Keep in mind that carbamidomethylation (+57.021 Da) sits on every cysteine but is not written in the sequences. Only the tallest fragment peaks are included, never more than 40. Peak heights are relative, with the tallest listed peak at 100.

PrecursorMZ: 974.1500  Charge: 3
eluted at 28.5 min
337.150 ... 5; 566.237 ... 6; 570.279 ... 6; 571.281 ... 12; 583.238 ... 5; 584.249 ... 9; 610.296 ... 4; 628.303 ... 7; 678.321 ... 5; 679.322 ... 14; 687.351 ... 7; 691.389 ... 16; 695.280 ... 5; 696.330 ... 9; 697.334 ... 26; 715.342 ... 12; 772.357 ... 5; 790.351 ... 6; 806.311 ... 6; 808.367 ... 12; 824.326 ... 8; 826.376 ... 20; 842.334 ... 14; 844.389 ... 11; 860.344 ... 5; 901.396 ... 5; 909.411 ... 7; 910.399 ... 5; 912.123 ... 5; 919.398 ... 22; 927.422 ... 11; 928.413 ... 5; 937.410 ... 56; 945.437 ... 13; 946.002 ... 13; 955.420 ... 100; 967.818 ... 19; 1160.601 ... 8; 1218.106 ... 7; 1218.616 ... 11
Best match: QGPAMDGTAAEPRPGAGSLQHAQPPPQPR picked at isotope +1
Match confidence: 60%
Measured neutral mass: 2919.428 Da (M+1 peak)
Annotation: 826.376: b18^2, 967.818: parent-18^3, 691.389: y6, 946.002: y18^2, 1218.616: y24^2 iso1, 1160.601: y23^2, 1218.106: y24^2, 337.150: b4-17, 912.123: y27^3

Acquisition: Species of origin: Homo sapiens. Cleaved with trypsin. How were the ions fragmented? By HCD.